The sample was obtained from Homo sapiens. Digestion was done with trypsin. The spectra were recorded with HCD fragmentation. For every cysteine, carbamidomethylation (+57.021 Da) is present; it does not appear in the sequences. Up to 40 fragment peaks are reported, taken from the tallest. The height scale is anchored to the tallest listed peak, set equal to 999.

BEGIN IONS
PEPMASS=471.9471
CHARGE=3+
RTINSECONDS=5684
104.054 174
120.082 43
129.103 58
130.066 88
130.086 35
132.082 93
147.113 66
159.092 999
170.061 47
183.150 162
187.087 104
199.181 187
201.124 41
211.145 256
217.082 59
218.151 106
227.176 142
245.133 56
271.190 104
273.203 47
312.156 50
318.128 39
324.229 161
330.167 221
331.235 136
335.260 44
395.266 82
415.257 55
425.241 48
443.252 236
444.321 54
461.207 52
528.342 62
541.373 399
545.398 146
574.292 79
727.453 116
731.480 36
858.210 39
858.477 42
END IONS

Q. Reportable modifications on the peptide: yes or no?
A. No, there is none to report.

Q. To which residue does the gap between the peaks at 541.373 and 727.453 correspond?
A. The difference is 186.080, which corresponds to tryptophan (W), residue mass 186.079.

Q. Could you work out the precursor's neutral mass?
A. Taking the proton mass 1.00728 off the m/z and then multiplying by 3 gives 1412.819 Da.

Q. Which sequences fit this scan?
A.
1. ILTDIMWPIIAK - 99%

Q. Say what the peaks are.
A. 147.11 -> y(1), 218.15 -> y(2), 331.24 -> y(3), 444.32 -> y(4), 541.37 -> y(5), 271.19 -> y(5)^2, 727.45 -> y(6), 227.18 -> b(2), 443.25 -> b(4), 129.10 -> y(1)-H2O, 130.09 -> y(1)-NH3, 201.12 -> y(2)-NH3, 425.24 -> b(4)-H2O, 199.18 -> a(2), 415.26 -> a(4), 183.15 -> int. PI-CO, 211.15 -> int. PI, 217.08 -> int. TD, 245.13 -> int. IM, 312.16 -> int. LTD-H2O, 318.13 -> int. MW, 324.23 -> int. PII, 330.17 -> int. LTD, 395.27 -> int. PIIA, 461.21 -> int. TDIM, 104.05 -> immonium M, 159.09 -> immonium W